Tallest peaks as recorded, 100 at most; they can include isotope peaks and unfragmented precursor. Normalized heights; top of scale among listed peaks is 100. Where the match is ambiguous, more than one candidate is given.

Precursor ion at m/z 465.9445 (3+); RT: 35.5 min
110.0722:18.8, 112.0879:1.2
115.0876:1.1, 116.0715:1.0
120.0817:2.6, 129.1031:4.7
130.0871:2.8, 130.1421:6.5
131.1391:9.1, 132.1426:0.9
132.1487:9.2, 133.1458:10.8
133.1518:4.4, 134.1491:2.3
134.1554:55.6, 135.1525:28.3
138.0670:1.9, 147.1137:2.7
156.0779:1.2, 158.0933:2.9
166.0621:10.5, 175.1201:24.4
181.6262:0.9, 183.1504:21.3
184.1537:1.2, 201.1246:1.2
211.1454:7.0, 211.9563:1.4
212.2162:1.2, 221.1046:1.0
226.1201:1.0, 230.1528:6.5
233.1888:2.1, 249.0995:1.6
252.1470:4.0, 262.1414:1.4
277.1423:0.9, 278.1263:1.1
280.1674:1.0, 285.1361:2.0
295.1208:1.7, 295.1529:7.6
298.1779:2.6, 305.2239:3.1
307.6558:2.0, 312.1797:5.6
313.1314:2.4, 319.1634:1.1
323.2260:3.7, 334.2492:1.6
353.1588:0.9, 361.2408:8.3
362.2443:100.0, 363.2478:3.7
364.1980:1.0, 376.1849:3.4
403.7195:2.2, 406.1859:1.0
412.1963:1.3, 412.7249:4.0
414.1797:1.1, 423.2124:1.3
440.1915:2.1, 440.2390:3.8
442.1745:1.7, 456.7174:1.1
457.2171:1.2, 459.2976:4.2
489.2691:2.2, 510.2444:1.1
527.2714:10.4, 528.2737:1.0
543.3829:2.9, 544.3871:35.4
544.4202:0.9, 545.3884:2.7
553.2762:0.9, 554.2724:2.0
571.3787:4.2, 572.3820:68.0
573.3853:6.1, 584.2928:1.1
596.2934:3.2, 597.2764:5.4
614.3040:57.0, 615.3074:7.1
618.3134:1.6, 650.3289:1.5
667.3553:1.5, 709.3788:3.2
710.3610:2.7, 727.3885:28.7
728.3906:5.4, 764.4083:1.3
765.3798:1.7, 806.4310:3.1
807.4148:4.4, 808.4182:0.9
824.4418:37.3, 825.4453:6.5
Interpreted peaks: 175.1201 y1 | 312.1797 y2 | 440.2390 y3 | 527.2714 y4 | 614.3040 y5 | 307.6558 y5++ | 727.3885 y6 | 364.1980 y6++ | 824.4418 y7 | 412.7249 y7++ | 572.3820 b3 | 158.0933 y1-NH3 | 295.1529 y2-NH3 | 423.2124 y3-NH3 | 510.2444 y4-NH3 | 596.2934 y5-H2O | 597.2764 y5-NH3 | 709.3788 y6-H2O | 710.3610 y6-NH3 | 806.4310 y7-H2O | 807.4148 y7-NH3 | 403.7195 y7-H2O++ | 183.1504 internal PL-CO | 201.1246 internal LS | 211.1454 internal PL | 280.1674 internal PLS-H2O | 298.1779 internal PLS | 353.1588 internal SQH | 440.1915 internal SSQH | 650.3289 internal PLSSQH | 110.0722 H immonium | 112.0879 R-NH3 immonium | 130.1421 tag reporter | 131.1391 tag reporter | 132.1426 tag reporter | 132.1487 tag reporter | 133.1458 tag reporter | 133.1518 tag reporter | 134.1491 tag reporter | 134.1554 tag reporter | 135.1525 tag reporter | 184.1537 internal PL-CO isotope | 528.2737 y4 isotope | 573.3853 b3 isotope | 615.3074 y5 isotope | 728.3906 y6 isotope | 808.4182 y7-NH3 isotope | 825.4453 y7 isotope
Shortlist:
1. (tmtpro)-GPLPLSSQHR | secure
Modified residues: a TMTpro tag on the N-terminus; Mass error: +11.6 ppm; Intensity explained: 66%; Bond coverage: 7 of 9; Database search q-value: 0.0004; Residues the ladder does not order: G1-L3

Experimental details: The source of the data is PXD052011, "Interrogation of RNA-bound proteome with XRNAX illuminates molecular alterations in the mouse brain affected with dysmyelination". The material is from Mus musculus. The sample: material: whole brain. Protease for the digest: trypsin. Instrument = Q Exactive HF-X; fragmentation = HCD.